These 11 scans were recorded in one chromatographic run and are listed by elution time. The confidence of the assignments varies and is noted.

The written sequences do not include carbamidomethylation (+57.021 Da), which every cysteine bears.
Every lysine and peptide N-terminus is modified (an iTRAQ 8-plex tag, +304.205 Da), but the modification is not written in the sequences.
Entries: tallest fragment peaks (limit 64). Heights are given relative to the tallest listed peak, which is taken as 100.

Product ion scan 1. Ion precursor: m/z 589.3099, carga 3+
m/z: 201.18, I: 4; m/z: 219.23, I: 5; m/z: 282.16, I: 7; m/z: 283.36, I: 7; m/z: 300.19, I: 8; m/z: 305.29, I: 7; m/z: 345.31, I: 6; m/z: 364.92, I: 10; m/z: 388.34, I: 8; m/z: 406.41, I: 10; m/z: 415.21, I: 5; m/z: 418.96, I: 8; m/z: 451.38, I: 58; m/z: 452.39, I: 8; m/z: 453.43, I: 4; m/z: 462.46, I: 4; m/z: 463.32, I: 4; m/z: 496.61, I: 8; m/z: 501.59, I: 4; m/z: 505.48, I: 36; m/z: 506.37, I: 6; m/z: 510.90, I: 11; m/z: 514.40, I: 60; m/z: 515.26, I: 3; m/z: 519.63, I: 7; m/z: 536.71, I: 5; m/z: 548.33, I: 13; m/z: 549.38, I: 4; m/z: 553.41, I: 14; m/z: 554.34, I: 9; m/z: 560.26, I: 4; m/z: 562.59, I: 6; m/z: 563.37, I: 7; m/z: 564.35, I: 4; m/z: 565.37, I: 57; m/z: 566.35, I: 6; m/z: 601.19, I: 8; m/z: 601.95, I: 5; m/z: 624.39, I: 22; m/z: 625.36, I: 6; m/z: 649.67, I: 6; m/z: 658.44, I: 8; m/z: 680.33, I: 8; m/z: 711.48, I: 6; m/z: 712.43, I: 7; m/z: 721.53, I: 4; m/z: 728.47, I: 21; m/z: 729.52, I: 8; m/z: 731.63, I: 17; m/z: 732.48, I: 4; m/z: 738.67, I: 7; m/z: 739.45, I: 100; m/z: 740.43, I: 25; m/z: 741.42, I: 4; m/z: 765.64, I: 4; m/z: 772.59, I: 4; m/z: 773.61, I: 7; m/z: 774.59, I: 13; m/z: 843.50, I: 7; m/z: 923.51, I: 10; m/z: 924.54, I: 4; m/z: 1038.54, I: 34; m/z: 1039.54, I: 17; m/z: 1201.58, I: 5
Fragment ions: {"y1+ +K": 451.38, "y2+ +N": 565.37, "y2++": 283.36, "y3+ +Y": 728.47, "y3++": 364.92, "y4+ +D": 843.50, "y6++ +PS": 514.40, "b1+ +T": 406.41, "b2+ +F": 553.41, "b3+ +A": 624.39, "b4+ +D": 739.45, "b5++ +P": 418.96, "b6+ +S": 923.51, "b6++": 462.46, "b7+ +D": 1038.54, "b8+ +Y": 1201.58, "b8++": 601.19, "b9++ +N": 658.44, "y2-NH3+": 548.33, "y6-H2O++": 505.48, "b7-H2O++": 510.90, "y1+ M+1": 452.39, "y2-NH3+ M+1": 549.38, "y2+ M+1": 566.35, "b3+ M+1": 625.36, "y3+ M+1": 729.52, "b4+ M+1": 740.43, "b6+ M+1": 924.54, "b7+ M+1": 1039.54}
Proposed sequence: TFADPSDYNK (firm)
Bonds covered: 9 of 9; Source protein: Aconitate hydratase, mitochondrial (Aco2, Q9ER34); Observed mass: 1764.908 Da

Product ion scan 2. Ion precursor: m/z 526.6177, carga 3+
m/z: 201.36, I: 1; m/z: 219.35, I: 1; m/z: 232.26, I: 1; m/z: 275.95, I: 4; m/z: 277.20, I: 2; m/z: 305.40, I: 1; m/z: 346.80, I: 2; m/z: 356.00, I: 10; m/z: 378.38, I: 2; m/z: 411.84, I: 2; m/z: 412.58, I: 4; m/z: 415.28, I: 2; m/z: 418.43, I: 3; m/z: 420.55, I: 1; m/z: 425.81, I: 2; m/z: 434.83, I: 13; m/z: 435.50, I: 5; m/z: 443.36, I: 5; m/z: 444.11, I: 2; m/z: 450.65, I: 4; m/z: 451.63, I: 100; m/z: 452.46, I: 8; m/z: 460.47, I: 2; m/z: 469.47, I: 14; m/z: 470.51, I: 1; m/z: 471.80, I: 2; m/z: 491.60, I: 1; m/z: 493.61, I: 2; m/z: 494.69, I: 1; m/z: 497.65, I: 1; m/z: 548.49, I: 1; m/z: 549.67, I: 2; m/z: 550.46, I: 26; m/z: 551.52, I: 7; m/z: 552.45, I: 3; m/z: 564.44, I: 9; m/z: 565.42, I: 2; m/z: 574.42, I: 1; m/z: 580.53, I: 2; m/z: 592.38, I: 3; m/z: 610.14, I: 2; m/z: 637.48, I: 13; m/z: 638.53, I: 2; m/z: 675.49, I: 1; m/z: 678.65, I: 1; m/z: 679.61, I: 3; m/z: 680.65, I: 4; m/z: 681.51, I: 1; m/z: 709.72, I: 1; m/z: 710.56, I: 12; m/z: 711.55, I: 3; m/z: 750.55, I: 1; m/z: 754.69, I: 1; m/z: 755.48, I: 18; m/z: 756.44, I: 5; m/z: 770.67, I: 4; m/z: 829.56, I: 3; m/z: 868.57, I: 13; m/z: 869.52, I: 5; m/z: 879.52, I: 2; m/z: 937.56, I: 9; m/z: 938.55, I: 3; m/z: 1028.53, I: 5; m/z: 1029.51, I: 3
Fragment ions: {"y1+ +K": 451.63, "y2+ +V": 550.46, "y2++": 275.95, "y3+ +C": 710.56, "y3++": 356.00, "y4++ +L": 412.58, "b3+ +N(deam)GD": 592.38, "b4+ +Y": 755.48, "b5+ +L": 868.57, "b5++": 434.83, "b6+ +C": 1028.53, "a3+ or b7++": 564.44, "y1+ M+1": 452.46, "y3+ M+1": 711.55, "b4+ M+1": 756.44, "b5+ M+1": 869.52, "b6+ M+1": 1029.51}
Proposed sequence: N(deam)GDYLCVK (firm)
Bonds covered: 5 of 7; Source protein: Eukaryotic translation initiation factor 3 subunit B (Eif3b, Q4G061); Observed mass: 1576.831 Da

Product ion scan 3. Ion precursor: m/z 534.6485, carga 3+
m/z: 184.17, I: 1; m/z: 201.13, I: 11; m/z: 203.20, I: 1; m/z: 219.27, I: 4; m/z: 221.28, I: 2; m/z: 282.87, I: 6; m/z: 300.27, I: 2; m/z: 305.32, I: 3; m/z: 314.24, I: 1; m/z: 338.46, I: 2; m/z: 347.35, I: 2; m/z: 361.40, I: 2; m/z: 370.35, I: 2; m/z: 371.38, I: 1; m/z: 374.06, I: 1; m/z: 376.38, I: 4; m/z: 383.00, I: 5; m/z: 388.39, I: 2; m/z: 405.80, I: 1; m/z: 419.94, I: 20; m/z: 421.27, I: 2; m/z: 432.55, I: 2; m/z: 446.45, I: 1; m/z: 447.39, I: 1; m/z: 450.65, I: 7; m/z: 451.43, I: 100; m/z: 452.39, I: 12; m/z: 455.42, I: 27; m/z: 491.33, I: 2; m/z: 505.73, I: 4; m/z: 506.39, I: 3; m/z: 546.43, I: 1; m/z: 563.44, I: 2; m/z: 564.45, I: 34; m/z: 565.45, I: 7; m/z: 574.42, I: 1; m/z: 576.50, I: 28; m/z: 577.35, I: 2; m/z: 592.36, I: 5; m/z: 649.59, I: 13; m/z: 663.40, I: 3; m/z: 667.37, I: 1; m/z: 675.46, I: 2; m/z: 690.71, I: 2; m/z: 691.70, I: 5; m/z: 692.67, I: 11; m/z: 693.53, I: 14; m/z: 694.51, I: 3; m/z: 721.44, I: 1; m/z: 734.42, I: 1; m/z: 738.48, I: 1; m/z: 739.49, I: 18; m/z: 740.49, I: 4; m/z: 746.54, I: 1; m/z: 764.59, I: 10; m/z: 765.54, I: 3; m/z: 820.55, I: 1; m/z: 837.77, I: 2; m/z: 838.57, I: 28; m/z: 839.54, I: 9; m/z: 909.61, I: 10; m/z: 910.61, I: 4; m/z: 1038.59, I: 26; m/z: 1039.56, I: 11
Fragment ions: {"y1+ +K": 451.43, "y2+ +L": 564.45, "y2++": 282.87, "y3+ +E": 693.53, "y3++": 347.35, "y4+ +A": 764.59, "y4++": 383.00, "y5++ +V": 432.55, "b1+ +A": 376.38, "b3+ +N(deam)T": 592.36, "b4+ +F": 739.49, "b5+ +V": 838.57, "b5++": 419.94, "b6+ +A": 909.61, "b6++": 455.42, "b7+ +E": 1038.59, "b8++ +L": 576.50, "y3-H2O+": 675.46, "b4-H2O++": 361.40, "y1+ M+1": 452.39, "y2+ M+1": 565.45, "y3+ M+1": 694.51, "b4+ M+1": 740.49, "y4+ M+1": 765.54, "b5+ M+1": 839.54, "b6+ M+1": 910.61, "b7+ M+1": 1039.56}
Proposed sequence: AN(deam)TFVAELK (firm)
Bonds covered: 7 of 8; Observed mass: 1600.924 Da

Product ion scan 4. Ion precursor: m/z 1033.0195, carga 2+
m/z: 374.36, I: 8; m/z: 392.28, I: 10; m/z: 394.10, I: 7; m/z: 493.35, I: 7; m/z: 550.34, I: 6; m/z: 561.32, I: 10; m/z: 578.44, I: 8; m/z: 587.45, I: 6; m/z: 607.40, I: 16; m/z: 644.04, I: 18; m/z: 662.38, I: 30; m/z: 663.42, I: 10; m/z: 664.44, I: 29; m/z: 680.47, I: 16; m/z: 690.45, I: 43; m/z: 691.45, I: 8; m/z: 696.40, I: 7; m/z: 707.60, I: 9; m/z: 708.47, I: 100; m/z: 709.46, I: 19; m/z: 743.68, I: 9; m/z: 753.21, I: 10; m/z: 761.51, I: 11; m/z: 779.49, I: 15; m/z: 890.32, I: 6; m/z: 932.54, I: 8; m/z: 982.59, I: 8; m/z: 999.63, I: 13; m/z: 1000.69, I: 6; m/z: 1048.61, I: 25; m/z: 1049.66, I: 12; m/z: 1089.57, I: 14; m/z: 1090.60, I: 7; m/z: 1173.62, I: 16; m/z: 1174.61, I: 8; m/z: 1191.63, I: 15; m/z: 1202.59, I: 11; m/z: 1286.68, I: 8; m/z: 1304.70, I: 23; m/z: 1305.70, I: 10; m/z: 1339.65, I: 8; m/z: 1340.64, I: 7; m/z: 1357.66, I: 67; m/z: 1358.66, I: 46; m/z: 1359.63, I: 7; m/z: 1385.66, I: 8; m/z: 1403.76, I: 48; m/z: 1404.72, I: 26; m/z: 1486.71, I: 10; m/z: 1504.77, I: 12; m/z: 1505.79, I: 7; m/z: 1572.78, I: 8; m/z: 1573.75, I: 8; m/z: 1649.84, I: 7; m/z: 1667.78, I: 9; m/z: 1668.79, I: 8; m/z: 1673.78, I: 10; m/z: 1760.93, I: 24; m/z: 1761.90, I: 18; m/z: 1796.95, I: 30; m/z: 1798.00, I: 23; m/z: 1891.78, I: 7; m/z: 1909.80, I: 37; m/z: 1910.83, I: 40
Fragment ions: {"y4+": 561.32, "y5+ +T": 662.38, "y6+ +V": 761.51, "y9+ +SSL": 1048.61, "y12+ +PPD": 1357.66, "y15+ +GGT": 1572.78, "y16+ +T": 1673.78, "b1+ +S": 392.28, "b2+ +T": 493.35, "b3+ +G": 550.34, "b4+ +G": 607.40, "b5+ +T": 708.47, "b10+": 1191.63, "b11+ +L": 1304.70, "b12+ +V": 1403.76, "b13+ +T": 1504.77, "b14+ +Y": 1667.78, "b15+ +E": 1796.95, "y12-H2O+": 1339.65, "b5-H2O+": 690.45, "b8-H2O+": 999.63, "b10-H2O+": 1173.62, "b11-H2O+": 1286.68, "b12-H2O+": 1385.66, "b14-H2O+": 1649.84, "a5+": 680.47, "y5+ M+1": 663.42, "b5+ M+1": 709.46, "b8-H2O+ M+1": 1000.69, "y9+ M+1": 1049.66, "b11+ M+1": 1305.70, "y12-H2O+ M+1": 1340.64, "y12+ M+1": 1358.66, "b12+ M+1": 1404.72, "b13+ M+1": 1505.79, "y15+ M+1": 1573.75, "b14+ M+1": 1668.79, "b15+ M+1": 1798.00}
Proposed sequence: STGGTPPDSSLVTYELH (firm)
Bonds covered: 12 of 16; Source protein: Dynactin subunit 2 (Dctn2, Q6AYH5); Observed mass: 2064.024 Da

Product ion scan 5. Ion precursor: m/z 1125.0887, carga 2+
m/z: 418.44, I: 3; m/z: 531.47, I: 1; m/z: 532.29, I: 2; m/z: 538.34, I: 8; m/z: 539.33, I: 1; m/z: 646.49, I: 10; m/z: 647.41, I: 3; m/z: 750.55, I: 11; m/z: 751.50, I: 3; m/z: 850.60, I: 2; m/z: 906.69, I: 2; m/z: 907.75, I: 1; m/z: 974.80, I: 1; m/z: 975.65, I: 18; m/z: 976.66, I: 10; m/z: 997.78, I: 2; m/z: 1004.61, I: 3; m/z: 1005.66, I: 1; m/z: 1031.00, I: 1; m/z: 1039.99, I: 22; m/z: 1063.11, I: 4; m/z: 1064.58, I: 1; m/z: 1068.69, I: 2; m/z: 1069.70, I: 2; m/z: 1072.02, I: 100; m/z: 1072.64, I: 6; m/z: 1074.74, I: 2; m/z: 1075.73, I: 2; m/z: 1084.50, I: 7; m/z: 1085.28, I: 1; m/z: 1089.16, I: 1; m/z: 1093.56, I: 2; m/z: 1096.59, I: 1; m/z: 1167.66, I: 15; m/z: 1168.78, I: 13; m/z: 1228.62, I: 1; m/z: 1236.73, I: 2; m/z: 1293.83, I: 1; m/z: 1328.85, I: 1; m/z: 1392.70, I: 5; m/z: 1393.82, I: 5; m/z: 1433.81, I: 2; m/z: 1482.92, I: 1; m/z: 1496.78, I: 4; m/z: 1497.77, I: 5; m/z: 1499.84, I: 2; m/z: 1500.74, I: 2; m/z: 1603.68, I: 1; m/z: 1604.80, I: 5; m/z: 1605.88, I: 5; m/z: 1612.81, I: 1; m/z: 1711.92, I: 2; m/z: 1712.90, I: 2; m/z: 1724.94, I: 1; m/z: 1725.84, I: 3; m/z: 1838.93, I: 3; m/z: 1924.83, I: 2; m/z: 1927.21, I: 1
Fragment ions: {"y2+ +SK": 538.34, "y4+ +PD": 750.55, "y6+ +GV": 906.69, "b1+ +I": 418.44, "b3+ +LD": 646.49, "b7+": 1084.50, "b11+": 1499.84, "b13+ +PD": 1711.92, "y2+ M+1": 539.33, "b3+ M+1": 647.41, "y4+ M+1": 751.50, "y6+ M+1": 907.75, "b11+ M+1": 1500.74}
Proposed sequence: ILDGM(diox)FAVCGVPDSK (tentative)
Observed mass: 2248.163 Da

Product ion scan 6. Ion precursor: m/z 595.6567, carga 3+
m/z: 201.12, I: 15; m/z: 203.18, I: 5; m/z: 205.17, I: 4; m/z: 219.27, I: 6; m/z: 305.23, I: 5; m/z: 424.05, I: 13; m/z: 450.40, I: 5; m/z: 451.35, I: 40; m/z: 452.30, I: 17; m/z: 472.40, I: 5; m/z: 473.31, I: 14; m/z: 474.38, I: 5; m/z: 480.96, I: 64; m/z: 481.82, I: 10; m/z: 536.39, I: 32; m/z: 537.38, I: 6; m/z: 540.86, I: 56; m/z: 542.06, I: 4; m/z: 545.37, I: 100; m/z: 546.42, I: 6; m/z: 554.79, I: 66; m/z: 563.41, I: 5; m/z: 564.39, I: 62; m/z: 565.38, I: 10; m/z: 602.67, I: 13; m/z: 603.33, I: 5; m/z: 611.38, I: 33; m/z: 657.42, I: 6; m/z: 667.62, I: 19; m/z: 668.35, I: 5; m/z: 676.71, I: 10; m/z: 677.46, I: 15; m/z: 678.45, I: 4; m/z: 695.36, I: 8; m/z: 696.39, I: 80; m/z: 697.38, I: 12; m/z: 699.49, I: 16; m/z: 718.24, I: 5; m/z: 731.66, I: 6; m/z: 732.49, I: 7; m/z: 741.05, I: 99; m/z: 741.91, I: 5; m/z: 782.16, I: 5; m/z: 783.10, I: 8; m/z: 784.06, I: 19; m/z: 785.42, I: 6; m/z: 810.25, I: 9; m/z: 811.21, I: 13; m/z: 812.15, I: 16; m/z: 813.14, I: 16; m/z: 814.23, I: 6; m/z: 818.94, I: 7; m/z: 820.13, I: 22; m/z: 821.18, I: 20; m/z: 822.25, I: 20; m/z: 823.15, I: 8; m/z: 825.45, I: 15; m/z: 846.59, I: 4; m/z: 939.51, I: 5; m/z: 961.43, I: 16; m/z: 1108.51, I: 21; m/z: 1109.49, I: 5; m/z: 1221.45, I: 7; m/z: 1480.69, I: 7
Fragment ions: nothing assigned
Proposed sequence: unassigned
Observed mass: 1783.948 Da

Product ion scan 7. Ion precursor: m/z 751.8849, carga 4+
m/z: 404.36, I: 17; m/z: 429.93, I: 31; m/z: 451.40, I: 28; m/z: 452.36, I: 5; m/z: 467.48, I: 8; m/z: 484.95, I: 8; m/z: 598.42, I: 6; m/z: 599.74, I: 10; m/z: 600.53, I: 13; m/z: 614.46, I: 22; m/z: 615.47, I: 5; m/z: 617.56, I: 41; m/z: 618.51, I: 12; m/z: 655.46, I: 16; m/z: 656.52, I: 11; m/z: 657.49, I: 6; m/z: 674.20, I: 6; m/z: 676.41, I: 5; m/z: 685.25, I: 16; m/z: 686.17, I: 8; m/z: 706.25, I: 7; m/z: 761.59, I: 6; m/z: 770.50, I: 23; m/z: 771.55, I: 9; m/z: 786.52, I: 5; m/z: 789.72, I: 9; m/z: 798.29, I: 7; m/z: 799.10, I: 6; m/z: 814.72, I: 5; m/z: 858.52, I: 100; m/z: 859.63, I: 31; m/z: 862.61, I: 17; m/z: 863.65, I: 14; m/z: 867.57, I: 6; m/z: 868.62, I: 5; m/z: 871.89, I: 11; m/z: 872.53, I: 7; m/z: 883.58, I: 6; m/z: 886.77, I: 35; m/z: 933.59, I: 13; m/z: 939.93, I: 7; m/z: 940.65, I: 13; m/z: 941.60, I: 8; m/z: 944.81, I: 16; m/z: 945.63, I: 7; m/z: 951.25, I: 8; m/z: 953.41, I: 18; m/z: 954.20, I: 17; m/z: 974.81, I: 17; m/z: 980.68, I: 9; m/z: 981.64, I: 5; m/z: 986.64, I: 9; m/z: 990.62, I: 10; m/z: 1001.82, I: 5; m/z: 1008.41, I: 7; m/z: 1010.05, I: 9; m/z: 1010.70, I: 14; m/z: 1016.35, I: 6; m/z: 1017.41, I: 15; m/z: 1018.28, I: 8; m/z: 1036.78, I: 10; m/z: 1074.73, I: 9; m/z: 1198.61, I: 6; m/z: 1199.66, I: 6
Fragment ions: {"y1+ +K": 451.40, "y2+ +Y": 614.46, "y3+ +F": 761.59, "y4+ +P": 858.52, "y4++": 429.93, "y5+ +Q": 986.64, "y11++": 886.77, "y12++ +E": 951.25, "y14++ +GN": 1036.78, "b1+ +V": 404.36, "b5+": 862.61, "b6+ +A": 933.59, "b7+ +G": 990.62, "b9++ +NE": 617.56, "b13++": 871.89, "b14++ +Y": 953.41, "b15++ +I": 1010.05, "b3-H2O+": 600.53, "y1+ M+1": 452.36, "y2+ M+1": 615.47, "y4+ M+1": 859.63}
Proposed sequence: VTLDEAGNEGSW(diox)FYIQPFYK (good)
Bonds covered: 13 of 19; Source protein: Inositol 1,4,5-trisphosphate-gated calcium channel ITPR1 (Itpr1, P29994); Observed mass: 3003.510 Da

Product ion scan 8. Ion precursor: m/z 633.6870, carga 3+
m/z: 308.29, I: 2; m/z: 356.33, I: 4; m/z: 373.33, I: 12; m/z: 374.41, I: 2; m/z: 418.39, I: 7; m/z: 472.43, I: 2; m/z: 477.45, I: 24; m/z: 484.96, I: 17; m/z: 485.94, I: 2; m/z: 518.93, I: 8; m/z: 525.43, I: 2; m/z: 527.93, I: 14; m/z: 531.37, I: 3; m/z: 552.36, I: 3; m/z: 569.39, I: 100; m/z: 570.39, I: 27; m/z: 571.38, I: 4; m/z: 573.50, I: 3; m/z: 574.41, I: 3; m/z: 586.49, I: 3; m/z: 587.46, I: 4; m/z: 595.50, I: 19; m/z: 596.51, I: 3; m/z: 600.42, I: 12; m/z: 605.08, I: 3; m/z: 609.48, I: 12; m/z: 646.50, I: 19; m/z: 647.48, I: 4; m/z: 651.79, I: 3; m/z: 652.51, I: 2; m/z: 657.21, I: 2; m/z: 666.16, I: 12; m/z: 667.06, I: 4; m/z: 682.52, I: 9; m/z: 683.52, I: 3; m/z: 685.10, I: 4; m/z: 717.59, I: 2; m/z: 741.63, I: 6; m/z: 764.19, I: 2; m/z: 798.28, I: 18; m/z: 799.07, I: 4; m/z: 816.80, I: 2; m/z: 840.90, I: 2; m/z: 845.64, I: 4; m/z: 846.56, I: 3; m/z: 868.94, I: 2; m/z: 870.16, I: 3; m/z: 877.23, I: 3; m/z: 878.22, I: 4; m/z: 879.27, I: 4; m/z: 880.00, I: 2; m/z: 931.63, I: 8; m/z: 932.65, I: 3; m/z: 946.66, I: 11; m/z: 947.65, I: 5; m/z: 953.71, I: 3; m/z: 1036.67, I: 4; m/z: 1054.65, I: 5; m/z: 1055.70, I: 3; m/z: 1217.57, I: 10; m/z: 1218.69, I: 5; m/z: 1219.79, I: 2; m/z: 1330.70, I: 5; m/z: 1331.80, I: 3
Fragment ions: {"y3+ +PTR": 373.33, "y4+ +V": 472.43, "y5+ +P": 569.39, "y6+ +I": 682.52, "y7+ +Y": 845.64, "y8+ +T": 946.66, "y12++": 685.10, "y13++ +L": 741.63, "b1+ +L": 418.39, "b2+ +L": 531.37, "b3+ +D": 646.50, "b4+ +A": 717.59, "b6+ +VD(na)": 953.71, "b6++": 477.45, "b7+ +T": 1054.65, "b7++": 527.93, "b8+ +Y": 1217.57, "b8++": 609.48, "b9+ +I": 1330.70, "b9++": 666.16, "b11++ +PV": 764.19, "y3-NH3+": 356.33, "y5-NH3+": 552.36, "b7-H2O+": 1036.67, "b7-H2O++": 518.93, "b8-H2O++": 600.42, "y3+ M+1": 374.41, "y5+ M+1": 570.39, "b3+ M+1": 647.48, "y6+ M+1": 683.52, "y7+ M+1": 846.56, "y8+ M+1": 947.65, "b7+ M+1": 1055.70, "b8+ M+1": 1218.69, "b9+ M+1": 1331.80}
Proposed sequence: LLDAVDTYIPVPTR with a sodium ion in place of a proton (+21.982 Da); the site is not settled (good)
Observed mass: 1898.039 Da

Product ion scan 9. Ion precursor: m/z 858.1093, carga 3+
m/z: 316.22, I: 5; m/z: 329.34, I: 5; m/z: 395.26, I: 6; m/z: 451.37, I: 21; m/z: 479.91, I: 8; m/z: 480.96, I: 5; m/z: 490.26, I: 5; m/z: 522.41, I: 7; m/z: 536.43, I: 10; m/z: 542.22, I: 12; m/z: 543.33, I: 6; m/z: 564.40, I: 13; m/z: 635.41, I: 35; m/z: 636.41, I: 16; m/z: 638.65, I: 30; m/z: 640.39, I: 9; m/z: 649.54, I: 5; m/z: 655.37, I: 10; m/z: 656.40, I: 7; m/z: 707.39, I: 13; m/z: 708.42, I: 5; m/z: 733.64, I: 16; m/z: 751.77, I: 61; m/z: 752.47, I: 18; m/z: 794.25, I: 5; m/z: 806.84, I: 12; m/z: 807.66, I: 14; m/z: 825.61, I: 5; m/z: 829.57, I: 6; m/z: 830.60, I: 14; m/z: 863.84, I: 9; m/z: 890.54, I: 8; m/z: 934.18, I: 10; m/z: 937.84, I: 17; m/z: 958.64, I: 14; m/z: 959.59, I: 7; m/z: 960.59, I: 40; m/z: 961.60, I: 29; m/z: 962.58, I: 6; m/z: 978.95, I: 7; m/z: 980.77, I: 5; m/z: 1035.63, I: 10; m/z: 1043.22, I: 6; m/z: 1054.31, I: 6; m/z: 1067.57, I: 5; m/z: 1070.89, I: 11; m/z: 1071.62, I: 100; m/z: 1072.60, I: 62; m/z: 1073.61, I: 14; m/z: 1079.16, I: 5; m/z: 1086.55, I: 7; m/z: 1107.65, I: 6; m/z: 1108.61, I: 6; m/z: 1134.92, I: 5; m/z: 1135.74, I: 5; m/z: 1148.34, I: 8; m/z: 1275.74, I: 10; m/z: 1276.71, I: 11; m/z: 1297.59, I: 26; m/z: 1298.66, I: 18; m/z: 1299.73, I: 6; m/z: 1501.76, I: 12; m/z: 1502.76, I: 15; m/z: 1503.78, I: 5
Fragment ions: {"y4+": 564.40, "y5+ +A": 635.41, "y8+ +LPD": 960.59, "y9+ +F": 1107.65, "y11+ +PA": 1275.74, "y11++": 638.65, "y13+ +PE": 1501.76, "y13++": 751.77, "b2+ +AN": 490.26, "b4+ +CG": 707.39, "b6++ +PP": 451.37, "b7+ +G": 958.64, "b7++": 479.91, "b8+ +L": 1071.62, "b8++": 536.43, "b10+ +PE": 1297.59, "b10++": 649.54, "b12++ +PA": 733.64, "b13++ +F": 806.84, "b14++ +L": 863.84, "y7-H2O+": 829.57, "b10-H2O++": 640.39, "y5+ M+1": 636.41, "b4+ M+1": 708.42, "b7+ M+1": 959.59, "y8+ M+1": 961.60, "b8+ M+1": 1072.60, "y9+ M+1": 1108.61, "b10+ M+1": 1298.66}
Proposed sequence: ANCGPPGLPEPAFLPDAERFL (firm)
Bonds covered: 11 of 20; Source protein: Centrosomal protein 170B (Cep170b, D4A1G8); Observed mass: 2571.306 Da

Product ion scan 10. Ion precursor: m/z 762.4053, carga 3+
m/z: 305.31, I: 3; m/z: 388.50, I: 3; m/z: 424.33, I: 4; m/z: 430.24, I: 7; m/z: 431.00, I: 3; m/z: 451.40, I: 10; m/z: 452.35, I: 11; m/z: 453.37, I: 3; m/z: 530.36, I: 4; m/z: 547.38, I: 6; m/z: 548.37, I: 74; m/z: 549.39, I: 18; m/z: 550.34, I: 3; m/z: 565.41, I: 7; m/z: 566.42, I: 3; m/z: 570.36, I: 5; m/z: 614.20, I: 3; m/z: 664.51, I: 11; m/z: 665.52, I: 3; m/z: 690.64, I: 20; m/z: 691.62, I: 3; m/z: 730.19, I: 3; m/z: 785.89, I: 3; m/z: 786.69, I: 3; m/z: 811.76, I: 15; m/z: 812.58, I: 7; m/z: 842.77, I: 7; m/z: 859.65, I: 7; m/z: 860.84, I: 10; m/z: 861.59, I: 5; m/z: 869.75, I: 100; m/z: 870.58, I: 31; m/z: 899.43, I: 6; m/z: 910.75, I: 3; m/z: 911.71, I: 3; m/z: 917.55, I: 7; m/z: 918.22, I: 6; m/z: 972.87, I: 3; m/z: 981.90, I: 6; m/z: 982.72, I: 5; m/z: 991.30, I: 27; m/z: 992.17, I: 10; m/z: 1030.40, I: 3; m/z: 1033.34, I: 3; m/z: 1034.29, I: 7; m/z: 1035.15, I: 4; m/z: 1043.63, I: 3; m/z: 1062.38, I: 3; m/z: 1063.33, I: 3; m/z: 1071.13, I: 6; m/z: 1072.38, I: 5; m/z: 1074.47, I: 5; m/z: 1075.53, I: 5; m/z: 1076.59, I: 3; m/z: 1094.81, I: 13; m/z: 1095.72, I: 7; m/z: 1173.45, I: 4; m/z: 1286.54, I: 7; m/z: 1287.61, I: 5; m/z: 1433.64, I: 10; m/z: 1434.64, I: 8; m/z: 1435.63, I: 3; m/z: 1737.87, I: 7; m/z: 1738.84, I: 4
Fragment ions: {"y1+ +K": 451.40, "y6+": 1043.63, "y13++": 917.55, "b1+ +F": 452.35, "b2+ +L": 565.41, "b3+ +V": 664.51, "b5+ +FV": 910.75, "b7+ +AN": 1095.72, "b9++ +FD(na)": 690.64, "b12+ +END": 1737.87, "b12++": 869.75, "y2-H2O+": 530.36, "b2-H2O+": 547.38, "a1+": 424.33, "y2+ or b7++": 548.37, "y12++ or b12-H2O++": 860.84, "b1+ M+1": 453.37, "b2+ M+1": 566.42, "b3+ M+1": 665.52, "b12+ M+1": 1738.84}
Proposed sequence: FLVFVANFDENDPK, carrying a sodium ion in place of a proton (+21.982 Da) at an undetermined site (good)
Source protein: Rab GDP dissociation inhibitor alpha (Gdi1, P50398); Observed mass: 2284.194 Da

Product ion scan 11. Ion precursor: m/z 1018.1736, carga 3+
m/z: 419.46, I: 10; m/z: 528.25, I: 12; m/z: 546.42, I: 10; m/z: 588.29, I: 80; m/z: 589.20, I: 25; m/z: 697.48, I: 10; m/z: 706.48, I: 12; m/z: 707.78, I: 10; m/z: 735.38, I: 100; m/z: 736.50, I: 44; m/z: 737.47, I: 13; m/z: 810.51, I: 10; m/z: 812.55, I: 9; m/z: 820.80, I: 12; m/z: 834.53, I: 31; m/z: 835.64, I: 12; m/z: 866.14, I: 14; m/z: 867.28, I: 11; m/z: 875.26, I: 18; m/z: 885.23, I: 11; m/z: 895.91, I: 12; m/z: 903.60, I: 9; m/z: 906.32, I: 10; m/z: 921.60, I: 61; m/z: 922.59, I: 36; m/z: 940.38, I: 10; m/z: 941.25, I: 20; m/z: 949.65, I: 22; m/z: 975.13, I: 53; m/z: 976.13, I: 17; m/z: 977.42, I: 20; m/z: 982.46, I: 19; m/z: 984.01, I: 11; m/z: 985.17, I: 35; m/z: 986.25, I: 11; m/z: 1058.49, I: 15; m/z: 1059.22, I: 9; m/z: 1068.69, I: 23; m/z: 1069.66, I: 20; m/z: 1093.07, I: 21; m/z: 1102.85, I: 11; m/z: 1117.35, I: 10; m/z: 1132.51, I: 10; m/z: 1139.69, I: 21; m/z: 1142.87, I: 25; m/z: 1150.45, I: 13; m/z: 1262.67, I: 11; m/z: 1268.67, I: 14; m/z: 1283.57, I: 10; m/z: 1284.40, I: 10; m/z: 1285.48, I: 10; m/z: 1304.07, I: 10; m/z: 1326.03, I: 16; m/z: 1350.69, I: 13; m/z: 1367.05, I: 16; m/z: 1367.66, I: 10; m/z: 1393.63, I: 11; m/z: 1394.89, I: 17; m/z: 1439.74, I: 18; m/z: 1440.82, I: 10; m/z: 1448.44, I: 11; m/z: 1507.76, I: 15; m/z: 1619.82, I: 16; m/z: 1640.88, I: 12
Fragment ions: {"y4+": 546.42, "b6+": 1058.49, "b8+ +PI": 1268.67, "b9+ +V": 1367.66, "b15++": 1093.07, "y4-H2O+": 528.25, "y10-NH3+": 1262.67, "y17-H2O++": 1068.69}
Proposed sequence: DSM(ox)PFCPIVFEELWLHPSSQRR selected as M+1 (speculative)
Observed mass: 3051.499 Da (M+1 peak)

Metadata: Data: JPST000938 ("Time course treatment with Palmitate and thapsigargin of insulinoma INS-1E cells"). Biological source: Rattus rattus. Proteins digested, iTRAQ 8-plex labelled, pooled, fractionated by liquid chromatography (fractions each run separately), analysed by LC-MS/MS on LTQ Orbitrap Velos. Conditions of this sample: material: INS-1E insulinoma cells; strain: INS-1E. Protease for the digest: trypsin. Fragment spectra were generated by CID and measured on LTQ Orbitrap Velos. Fragments were measured at unit resolution, so match them within 0.5 m/z.